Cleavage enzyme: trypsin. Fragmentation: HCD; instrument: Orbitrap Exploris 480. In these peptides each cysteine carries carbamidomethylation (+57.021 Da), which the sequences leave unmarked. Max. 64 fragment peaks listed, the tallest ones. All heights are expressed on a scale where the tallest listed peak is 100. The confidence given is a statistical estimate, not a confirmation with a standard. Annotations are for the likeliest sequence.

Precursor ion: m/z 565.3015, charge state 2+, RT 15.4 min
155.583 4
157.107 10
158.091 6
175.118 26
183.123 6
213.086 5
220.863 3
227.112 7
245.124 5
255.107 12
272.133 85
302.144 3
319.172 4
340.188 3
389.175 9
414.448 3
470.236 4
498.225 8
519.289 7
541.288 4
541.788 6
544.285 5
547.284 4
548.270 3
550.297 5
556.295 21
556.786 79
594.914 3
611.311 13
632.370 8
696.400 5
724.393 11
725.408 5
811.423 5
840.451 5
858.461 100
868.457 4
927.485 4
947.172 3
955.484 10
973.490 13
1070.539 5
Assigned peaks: [(175.118, "y1"), (319.172, "y3"), (519.289, "y5"), (632.370, "y6"), (858.461, "y8"), (973.490, "y9"), (272.133, "b2"), (498.225, "b4"), (611.311, "b5"), (724.393, "b6"), (811.423, "b7"), (868.457, "b8"), (955.484, "b9"), (157.107, "y1-H2O"), (158.091, "y1-NH3"), (245.124, "y2-NH3"), (302.144, "y3-NH3"), (389.175, "y4-NH3"), (840.451, "y8-H2O"), (255.107, "b2-NH3"), (470.236, "a4"), (696.400, "a6"), (927.485, "a9"), (556.295, "precursor-H2O++"), (556.786, "precursor-NH3++"), (213.086, "internal DP")]
What it could be:
- RDPELISGSR: confident, 99%
Modified residues: none
Formula: C46H80N16O17
Mass error: -0.3 ppm
Share of listed intensity explained: 87%
Backbone bonds with an ion: 8 of 9